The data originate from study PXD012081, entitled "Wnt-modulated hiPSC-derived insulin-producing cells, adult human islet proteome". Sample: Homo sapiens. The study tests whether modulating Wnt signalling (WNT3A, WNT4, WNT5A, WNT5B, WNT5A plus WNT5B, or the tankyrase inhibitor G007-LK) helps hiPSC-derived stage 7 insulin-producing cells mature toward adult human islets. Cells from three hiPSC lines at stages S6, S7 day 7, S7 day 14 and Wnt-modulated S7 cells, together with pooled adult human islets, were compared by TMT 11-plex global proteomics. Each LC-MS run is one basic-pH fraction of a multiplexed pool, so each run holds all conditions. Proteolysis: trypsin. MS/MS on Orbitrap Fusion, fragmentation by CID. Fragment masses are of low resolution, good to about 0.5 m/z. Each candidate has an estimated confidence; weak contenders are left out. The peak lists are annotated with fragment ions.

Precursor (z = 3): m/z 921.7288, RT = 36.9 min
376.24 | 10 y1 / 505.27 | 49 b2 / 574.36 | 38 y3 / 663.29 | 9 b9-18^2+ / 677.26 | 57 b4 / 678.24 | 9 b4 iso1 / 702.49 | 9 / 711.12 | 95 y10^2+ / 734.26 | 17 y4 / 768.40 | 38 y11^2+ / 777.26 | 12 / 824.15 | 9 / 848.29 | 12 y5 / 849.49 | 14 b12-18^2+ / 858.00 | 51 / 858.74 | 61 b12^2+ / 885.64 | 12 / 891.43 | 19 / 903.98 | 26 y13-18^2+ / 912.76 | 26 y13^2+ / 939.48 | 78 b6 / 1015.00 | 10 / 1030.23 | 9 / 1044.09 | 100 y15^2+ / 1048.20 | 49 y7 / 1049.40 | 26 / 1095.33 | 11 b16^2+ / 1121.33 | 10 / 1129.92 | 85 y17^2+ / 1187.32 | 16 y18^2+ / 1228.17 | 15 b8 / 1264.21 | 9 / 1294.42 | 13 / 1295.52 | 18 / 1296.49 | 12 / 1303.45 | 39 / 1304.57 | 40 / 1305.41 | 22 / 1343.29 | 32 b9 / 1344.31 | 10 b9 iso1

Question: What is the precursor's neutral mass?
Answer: The m/z less the proton mass (1.00728), all multiplied by 3, is 2762.165 Da.

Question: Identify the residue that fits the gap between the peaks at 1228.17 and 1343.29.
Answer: A gap of 115.12 fits aspartate (D), residue mass 115.03.

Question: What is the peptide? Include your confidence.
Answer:
- (tmt)-C(cam)DGDFDC(cam)EDRTDEANC(cam)PTK(tmt) [very strong]

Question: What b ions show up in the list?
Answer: b2, b4, b6, b8, b9, b12 and b16.

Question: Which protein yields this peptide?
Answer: Basement membrane-specific heparan sulfate proteoglycan core protein (HSPG2, P98160), residues 344 to 362.

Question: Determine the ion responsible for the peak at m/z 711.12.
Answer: Ion: y10^2+. m/z: 711.12. Corresponds to the last 10 residues (RTDEANCPTK), charge 2+.

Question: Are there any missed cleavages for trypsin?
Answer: 1 in total, after R10.